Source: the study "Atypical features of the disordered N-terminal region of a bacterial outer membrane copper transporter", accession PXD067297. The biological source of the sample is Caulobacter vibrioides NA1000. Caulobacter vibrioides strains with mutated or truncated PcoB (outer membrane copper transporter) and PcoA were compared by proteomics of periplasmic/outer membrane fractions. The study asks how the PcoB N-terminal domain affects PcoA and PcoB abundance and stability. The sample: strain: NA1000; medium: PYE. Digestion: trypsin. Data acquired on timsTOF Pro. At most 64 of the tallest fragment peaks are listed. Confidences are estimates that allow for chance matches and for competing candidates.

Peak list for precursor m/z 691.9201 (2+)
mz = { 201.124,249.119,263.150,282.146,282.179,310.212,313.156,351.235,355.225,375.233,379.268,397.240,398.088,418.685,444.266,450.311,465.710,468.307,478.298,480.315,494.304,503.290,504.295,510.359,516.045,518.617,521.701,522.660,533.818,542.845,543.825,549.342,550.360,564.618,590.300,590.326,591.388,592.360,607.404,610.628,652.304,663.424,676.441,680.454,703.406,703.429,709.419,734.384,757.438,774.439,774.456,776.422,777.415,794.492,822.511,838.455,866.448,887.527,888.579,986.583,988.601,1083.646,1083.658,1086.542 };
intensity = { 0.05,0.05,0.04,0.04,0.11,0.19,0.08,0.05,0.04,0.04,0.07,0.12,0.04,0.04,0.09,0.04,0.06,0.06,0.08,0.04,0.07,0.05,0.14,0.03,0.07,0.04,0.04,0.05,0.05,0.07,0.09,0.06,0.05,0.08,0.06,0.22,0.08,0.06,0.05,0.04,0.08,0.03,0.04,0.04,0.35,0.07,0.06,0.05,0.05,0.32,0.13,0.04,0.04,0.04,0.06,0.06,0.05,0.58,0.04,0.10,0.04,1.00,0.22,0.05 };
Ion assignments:
y3: 375.233
y4: 503.290
y5: 590.326
y6: 703.406
y7: 774.439
y8: 887.527
y8++: 444.266
y9: 986.583
y10: 1083.658
b2: 201.124
b4: 397.240
y10-NH3++: 533.818
b3-H2O: 282.179
b5-H2O: 478.298
b6-H2O: 591.388
internal PVI: 310.212
Likeliest peptide: LSVPVIALSQLSR (prob. 0.99)
Calculated monoisotopic mass: 1381.8293 Da | Intensity explained: 42% | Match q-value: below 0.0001